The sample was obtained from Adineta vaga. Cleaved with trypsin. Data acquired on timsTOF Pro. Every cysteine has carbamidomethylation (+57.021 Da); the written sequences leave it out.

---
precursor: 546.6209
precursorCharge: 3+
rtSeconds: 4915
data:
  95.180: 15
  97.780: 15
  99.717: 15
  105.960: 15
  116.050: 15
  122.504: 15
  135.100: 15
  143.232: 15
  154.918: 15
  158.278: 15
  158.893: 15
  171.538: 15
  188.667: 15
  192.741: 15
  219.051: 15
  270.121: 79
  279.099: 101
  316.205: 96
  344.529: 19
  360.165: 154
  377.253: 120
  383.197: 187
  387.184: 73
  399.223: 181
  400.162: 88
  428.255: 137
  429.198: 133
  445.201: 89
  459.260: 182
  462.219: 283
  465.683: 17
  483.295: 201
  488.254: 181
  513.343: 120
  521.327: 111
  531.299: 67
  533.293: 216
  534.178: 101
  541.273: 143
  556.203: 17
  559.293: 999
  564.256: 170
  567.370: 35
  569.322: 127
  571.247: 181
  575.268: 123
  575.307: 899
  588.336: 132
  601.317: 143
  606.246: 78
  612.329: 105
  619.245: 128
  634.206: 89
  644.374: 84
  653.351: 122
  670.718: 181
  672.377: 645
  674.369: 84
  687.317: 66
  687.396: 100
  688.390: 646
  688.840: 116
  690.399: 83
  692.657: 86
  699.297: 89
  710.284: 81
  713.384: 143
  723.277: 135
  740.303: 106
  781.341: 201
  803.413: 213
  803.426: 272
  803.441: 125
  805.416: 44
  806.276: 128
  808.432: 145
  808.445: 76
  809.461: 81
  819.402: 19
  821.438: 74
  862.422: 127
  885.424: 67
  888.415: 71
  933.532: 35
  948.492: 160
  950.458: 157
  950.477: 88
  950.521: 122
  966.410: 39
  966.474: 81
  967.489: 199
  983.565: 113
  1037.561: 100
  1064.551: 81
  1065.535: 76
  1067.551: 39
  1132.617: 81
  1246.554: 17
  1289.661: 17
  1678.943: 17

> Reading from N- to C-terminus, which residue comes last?
That is lysine (K).

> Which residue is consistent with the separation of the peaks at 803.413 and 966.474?
gap=163.061; residue=tyrosine (Y); residue mass=163.063

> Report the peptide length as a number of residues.
Number of residues: 14.

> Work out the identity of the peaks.
y(4) = 462.219; y(5) = 575.307; y(6) = 688.390; y(7) = 803.413; y(8) = 966.474; b(4) = 488.254; b(5) = 559.293; b(6) = 672.377; b(8) = 950.458; y(3)-H2O = 387.184; y(4)-NH3 = 445.201; b(5)-H2O = 541.273; a(5) = 531.299; int. DLLG = 399.223; int. LGEE = 429.198

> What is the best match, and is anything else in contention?
KIMDAIYDLLGEEK - confident

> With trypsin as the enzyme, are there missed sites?
1, namely after K1.

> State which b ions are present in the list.
b4, b5, b6 and b8.

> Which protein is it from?
EF-hand domain-containing protein (EDS130_LOCUS27801, A0A814ZTP3, Adineta ricciae), residues 182 to 195; the same sequence is also encoded elsewhere (other genes: 3).